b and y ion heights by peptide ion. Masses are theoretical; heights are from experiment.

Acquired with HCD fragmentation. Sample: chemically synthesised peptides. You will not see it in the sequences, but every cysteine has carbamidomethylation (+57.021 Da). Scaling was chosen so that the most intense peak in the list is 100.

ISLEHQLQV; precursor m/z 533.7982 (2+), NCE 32
#1 953.505 : 40% "y8"
#2 949.510 : 15% "b8"
#3 866.473 : 20% "y7"
#4 821.452 : 59% "b7"
#5 753.389 : 5% "y6"
#6 708.367 : 100% "b6"
#7 624.346 : 15% "y5"
#8 580.309 : 15% "b5"
#9 487.287 : 2% "y4"
#10 475.259 : 5% "b8^2"
#11 411.229 : 5% "b7^2"
#12 354.687 : 16% "b6^2"
#13 246.145 : 16% "y2"
#14 201.123 : 44% "b2"
#15 118.086 : 20% "y1"

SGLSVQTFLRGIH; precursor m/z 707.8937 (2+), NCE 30
#1 1259.711 : 44% "b12"
#2 1157.643 : 31% "y10"
#3 1146.627 : 7% "b11"
#4 1089.605 : 9% "b10"
#5 1070.611 : 26% "y9"
#6 971.542 : 100% "y8"
#7 843.484 : 61% "y7"
#8 742.436 : 29% "y6"
#9 664.378 : 10% "y12^2"
#10 635.867 : 14% "y11^2"
#11 595.367 : 20% "y5"
#12 579.325 : 45% "y10^2"
#13 573.817 : 6% "b11^2"
#14 535.809 : 16% "y9^2"
#15 486.275 : 15% "y8^2"
#16 482.283 : 16% "y4"
#17 444.245 : 7% "b5"
#18 422.245 : 3% "y7^2"
#19 345.177 : 25% "b4"
#20 326.182 : 12% "y3"
#21 269.161 : 3% "y2"
#22 258.145 : 25% "b3"
#23 156.077 : 86% "y1"
#24 145.061 : 4% "b2"

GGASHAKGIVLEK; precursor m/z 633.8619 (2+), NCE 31
#1 1120.611 : 29% "b12"
#2 994.604 : 8% "y9"
#3 991.568 : 48% "b11"
#4 878.484 : 59% "b10"
#5 857.545 : 50% "y8"
#6 786.508 : 33% "y7"
#7 779.416 : 43% "b9"
#8 666.332 : 17% "b8"
#9 658.413 : 32% "y6"
#10 609.310 : 24% "b7"
#11 605.351 : 7% "y12^2"
#12 576.840 : 9% "y11^2"
#13 560.809 : 18% "b12^2"
#14 541.322 : 36% "y10^2"
#15 497.806 : 35% "y9^2"
#16 496.288 : 16% "b11^2"
#17 488.308 : 23% "y4"
#18 481.215 : 48% "b6"
#19 439.746 : 20% "b10^2"
#20 410.178 : 35% "b5"
#21 389.239 : 59% "y3"
#22 276.155 : 62% "y2"
#23 273.119 : 6% "b4"
#24 186.087 : 13% "b3"
#25 147.113 : 100% "y1"

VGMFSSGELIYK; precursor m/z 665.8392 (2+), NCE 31
#1 1231.603 : 35% "y11"
#2 1174.581 : 9% "y10"
#3 1043.541 : 64% "y9"
#4 908.418 : 2% "b9"
#5 896.472 : 100% "y8"
#6 809.440 : 36% "y7"
#7 722.408 : 22% "y6"
#8 665.387 : 8% "y5"
#9 536.344 : 10% "y4"
#10 423.260 : 12% "y3"
#11 310.176 : 27% "y2"
#12 288.138 : 28% "b3"
#13 157.097 : 13% "b2"
#14 147.113 : 10% "y1"

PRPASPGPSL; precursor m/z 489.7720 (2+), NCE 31
#1 881.484 : 2% "y9"
#2 847.442 : 5% "b9"
#3 725.383 : 4% "y8"
#4 663.357 : 100% "b7"
#5 606.336 : 2% "b6"
#6 557.293 : 4% "y6"
#7 509.283 : 44% "b5"
#8 470.261 : 27% "y5"
#9 424.225 : 12% "b9^2"
#10 422.251 : 6% "b4"
#11 380.709 : 11% "b8^2"
#12 373.208 : 5% "y4"
#13 332.182 : 12% "b7^2"
#14 316.187 : 29% "y3"
#15 303.672 : 2% "b6^2"
#16 254.161 : 24% "b2"
#17 219.134 : 3% "y2"
#18 132.102 : 5% "y1"

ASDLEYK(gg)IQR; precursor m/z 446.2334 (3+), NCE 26
#1 1063.589 : 4% "y7"
#2 950.505 : 46% "y6"
#3 921.431 : 5% "b7"
#4 821.463 : 73% "y5"
#5 679.293 : 7% "b6"
#6 658.399 : 50% "y4"
#7 633.328 : 63% "y9^2"
#8 589.812 : 45% "y8^2"
#9 581.791 : 6% "b9^2"
#10 532.298 : 40% "y7^2"
#11 516.230 : 11% "b5"
#12 475.756 : 19% "y6^2"
#13 461.219 : 2% "b7^2"
#14 416.262 : 100% "y3"
#15 411.235 : 51% "y5^2"
#16 387.187 : 6% "b4"
#17 329.703 : 18% "y4^2"
#18 303.178 : 61% "y2"
#19 274.103 : 19% "b3"
#20 208.634 : 2% "y3^2"
#21 175.119 : 31% "y1"
#22 159.076 : 41% "b2"

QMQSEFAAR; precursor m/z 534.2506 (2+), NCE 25
#1 939.435 : 10% "y8"
#2 808.395 : 77% "y7"
#3 680.336 : 100% "y6"
#4 593.304 : 32% "y5"
#5 475.197 : 1% "b4"
#6 470.221 : 4% "y8^2"
#7 464.262 : 64% "y4"
#8 404.701 : 10% "y7^2"
#9 388.165 : 7% "b3"
#10 317.193 : 34% "y3"
#11 260.106 : 21% "b2"
#12 246.156 : 18% "y2"
#13 175.119 : 12% "y1"

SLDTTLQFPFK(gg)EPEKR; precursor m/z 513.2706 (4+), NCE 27
#1 1144.611 : 3% "y8"
#2 1047.558 : 2% "y7"
#3 925.476 : 1% "y14^2"
#4 900.490 : 4% "y6"
#5 817.438 : 8% "y12^2"
#6 766.915 : 10% "y11^2"
#7 759.388 : 6% "b7"
#8 710.373 : 13% "y10^2"
#9 658.352 : 6% "y5"
#10 646.343 : 39% "y9^2"
#11 631.330 : 5% "b6"
#12 617.320 : 4% "y14^3"
#13 572.809 : 100% "y8^2"
#14 545.295 : 2% "y12^3"
#15 529.309 : 6% "y4"
#16 524.283 : 8% "y7^2"
#17 518.246 : 5% "b5"
#18 450.749 : 2% "y6^2"
#19 431.231 : 5% "y9^3"
#20 417.198 : 1% "b4"
#21 382.208 : 17% "y8^3"
#22 316.150 : 2% "b3"
#23 303.214 : 5% "y2"
#24 265.158 : 2% "y4^2"
#25 201.123 : 10% "b2"
#26 175.119 : 5% "y1"

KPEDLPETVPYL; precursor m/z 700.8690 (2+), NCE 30
#1 1009.520 : 53% "b9"
#2 910.452 : 7% "b8"
#3 809.404 : 2% "b7"
#4 583.309 : 9% "b5"
#5 553.790 : 2% "b10^2"
#6 491.286 : 2% "y4"
#7 470.225 : 2% "b4"
#8 455.729 : 2% "b8^2"
#9 392.218 : 100% "y3"
#10 355.198 : 1% "b3"
#11 295.165 : 19% "y2"
#12 226.155 : 1% "b2"
#13 132.102 : 1% "y1"

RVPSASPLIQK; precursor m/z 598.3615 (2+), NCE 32
#1 1049.610 : 26% "b10"
#2 940.546 : 9% "y9"
#3 921.552 : 83% "b9"
#4 808.468 : 100% "b8"
#5 511.299 : 4% "b5"
#6 461.279 : 4% "b9^2"
#7 404.737 : 13% "b8^2"
#8 388.255 : 17% "y3"
#9 348.195 : 22% "b7^2"
#10 275.171 : 35% "y2"
#11 256.177 : 9% "b2"
#12 147.113 : 26% "y1"

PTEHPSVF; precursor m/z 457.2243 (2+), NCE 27
#1 816.389 : 41% "y7"
#2 748.362 : 49% "b7"
#3 715.341 : 10% "y6"
#4 649.294 : 41% "b6"
#5 586.298 : 4% "y5"
#6 562.262 : 6% "b5"
#7 465.209 : 70% "b4"
#8 449.239 : 85% "y4"
#9 374.685 : 33% "b7^2"
#10 352.187 : 13% "y3"
#11 328.150 : 6% "b3"
#12 325.151 : 100% "b6^2"
#13 281.635 : 4% "b5^2"
#14 265.155 : 32% "y2"
#15 199.108 : 9% "b2"
#16 166.086 : 94% "y1"

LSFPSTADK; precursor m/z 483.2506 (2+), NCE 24
#1 852.410 : 34% "y8"
#2 765.378 : 45% "y7"
#3 618.309 : 100% "y6"
#4 521.257 : 7% "y5"
#5 434.225 : 2% "y4"
#6 383.193 : 57% "y7^2"
#7 348.192 : 2% "b3"
#8 309.658 : 13% "y6^2"
#9 201.123 : 28% "b2"
#10 147.113 : 1% "y1"

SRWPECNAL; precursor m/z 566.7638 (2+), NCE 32
#1 1001.426 : 41% "b8"
#2 930.389 : 97% "b7"
#3 816.346 : 48% "b6"
#4 703.308 : 8% "y6"
#5 656.315 : 100% "b5"
#6 501.217 : 37% "b8^2"
#7 465.698 : 18% "b7^2"
#8 430.220 : 50% "b3"
#9 408.677 : 14% "b6^2"
#10 328.661 : 14% "b5^2"
#11 244.140 : 50% "b2"
#12 203.139 : 34% "y2"
#13 159.095 : 14% "immonium W"
#14 132.102 : 51% "y1"